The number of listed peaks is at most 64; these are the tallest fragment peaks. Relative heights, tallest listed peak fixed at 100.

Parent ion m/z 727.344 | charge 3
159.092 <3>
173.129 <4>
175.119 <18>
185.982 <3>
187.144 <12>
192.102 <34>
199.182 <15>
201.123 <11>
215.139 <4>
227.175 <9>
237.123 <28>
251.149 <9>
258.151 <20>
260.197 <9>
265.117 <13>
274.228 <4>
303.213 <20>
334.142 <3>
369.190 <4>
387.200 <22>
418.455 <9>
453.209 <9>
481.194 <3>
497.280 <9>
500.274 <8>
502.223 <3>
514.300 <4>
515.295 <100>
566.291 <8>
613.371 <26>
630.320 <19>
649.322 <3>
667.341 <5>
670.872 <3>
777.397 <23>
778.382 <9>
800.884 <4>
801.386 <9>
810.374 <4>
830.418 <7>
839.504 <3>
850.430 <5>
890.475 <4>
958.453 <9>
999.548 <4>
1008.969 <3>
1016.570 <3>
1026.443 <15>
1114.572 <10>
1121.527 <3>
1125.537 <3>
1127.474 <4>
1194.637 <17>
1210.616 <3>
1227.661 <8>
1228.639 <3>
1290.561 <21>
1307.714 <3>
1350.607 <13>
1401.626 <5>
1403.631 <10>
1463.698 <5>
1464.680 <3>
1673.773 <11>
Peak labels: y2 = 303.21, y4 = 515.30, y4++ = 258.15, y5 = 630.32, y6 = 777.40, y7 = 890.48, y11 = 1350.61, y12 = 1463.70, y13++ = 800.88, y14++ = 850.43, y16++ = 958.45, y17++ = 1008.97, b2 = 265.12, b4 = 481.19, b7 = 830.42, b11 = 1290.56, b12 = 1403.63, y4-H2O = 497.28, b3-H2O = 334.14, a2 = 237.12, int LT-CO = 187.14, int LT = 215.14, int HL = 251.15, int PDR = 369.19, int SEVH = 453.21
Assignment: YTSEVHLTEDDLFDPDRK (secure)
Formula: C95H142N24O35 | Matched intensity: 52% | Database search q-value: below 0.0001 | Neutral mass: 2179.010 Da | Stretches of unproven order: S3-E4, T8-D11, P15-D16, R17-K18

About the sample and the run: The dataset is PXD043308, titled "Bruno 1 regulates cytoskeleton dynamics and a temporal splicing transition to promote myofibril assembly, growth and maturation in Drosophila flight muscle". The sample was sourced from Drosophila melanogaster. Dissected flight muscle (30 flies per sample) processed with iST kit (trypsin); peptides separated on 25 cm C18 nanoLC column, 100 min gradient; Q Exactive HF, data-dependent top-10 acquisition, label-free. Sample conditions: material: flight muscle. Digested with trypsin. Acquired on Q Exactive HF with HCD.